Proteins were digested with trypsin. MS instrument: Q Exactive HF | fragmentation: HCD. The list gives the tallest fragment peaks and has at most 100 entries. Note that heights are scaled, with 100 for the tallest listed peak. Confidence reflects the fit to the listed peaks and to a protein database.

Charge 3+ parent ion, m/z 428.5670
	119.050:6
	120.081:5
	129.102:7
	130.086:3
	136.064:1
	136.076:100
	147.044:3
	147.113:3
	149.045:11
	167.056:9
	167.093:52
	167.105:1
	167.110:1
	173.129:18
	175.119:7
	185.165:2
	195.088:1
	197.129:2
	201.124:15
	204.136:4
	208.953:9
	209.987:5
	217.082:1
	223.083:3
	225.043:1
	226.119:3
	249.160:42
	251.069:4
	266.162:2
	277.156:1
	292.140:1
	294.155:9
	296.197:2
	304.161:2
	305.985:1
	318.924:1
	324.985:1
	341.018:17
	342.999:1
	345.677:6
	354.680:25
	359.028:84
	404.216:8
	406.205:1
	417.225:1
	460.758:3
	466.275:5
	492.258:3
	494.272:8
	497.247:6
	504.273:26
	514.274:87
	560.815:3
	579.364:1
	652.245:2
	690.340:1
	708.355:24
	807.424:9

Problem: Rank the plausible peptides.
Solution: YISLVH[Carbamidomethyl]PQNR
Estimated probability: 90%

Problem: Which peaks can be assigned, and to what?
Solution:
175.119	y1
417.225	y3
514.274	y4
708.355	y5
354.680	y5++
807.424	y6
404.216	y6++
460.758	y7++
504.273	y8++
560.815	y9++
277.156	b2
497.247	y4-NH3
249.160	a2
173.129	int. IS-CO
201.124	int. IS
226.119	int. PQ
266.162	int. VH[Carbamidomethyl]-CO
292.140	int. H[Carbamidomethyl]P
294.155	int. VH[Carbamidomethyl]
494.272	int. SLVH[Carbamidomethyl]
136.076	imm(Y)

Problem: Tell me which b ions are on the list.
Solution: b2.

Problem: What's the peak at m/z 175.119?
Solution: The identity of the m/z 175.119 peak is y1: the last residue (R), charge 1+.